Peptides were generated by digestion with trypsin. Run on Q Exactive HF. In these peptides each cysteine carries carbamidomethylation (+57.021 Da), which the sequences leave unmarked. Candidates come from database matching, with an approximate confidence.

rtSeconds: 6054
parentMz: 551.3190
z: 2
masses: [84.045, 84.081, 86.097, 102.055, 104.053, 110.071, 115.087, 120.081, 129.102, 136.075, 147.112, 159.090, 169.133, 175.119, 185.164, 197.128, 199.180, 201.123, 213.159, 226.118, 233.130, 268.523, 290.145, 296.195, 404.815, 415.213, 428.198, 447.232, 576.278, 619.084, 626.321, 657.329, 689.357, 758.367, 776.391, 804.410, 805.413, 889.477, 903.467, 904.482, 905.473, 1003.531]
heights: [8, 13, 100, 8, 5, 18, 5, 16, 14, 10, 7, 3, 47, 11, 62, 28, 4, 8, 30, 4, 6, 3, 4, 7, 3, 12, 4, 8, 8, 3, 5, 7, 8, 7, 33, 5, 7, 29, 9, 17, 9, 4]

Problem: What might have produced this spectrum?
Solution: LVISLENWK 99%

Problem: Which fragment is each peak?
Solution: [(147.112, "y1"), (447.232, "y3"), (576.278, "y4"), (689.357, "y5"), (776.391, "y6"), (889.477, "y7"), (213.159, "b2"), (129.102, "y1-18"), (185.164, "a2"), (201.123, "int IS"), (84.045, "immonium E-18"), (84.081, "immonium K-17"), (86.097, "immonium L/I"), (102.055, "immonium E"), (159.090, "immonium W")]

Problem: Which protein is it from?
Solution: YkoN (BATR1942_04400, A0ABN3Z743), residues 313 to 321.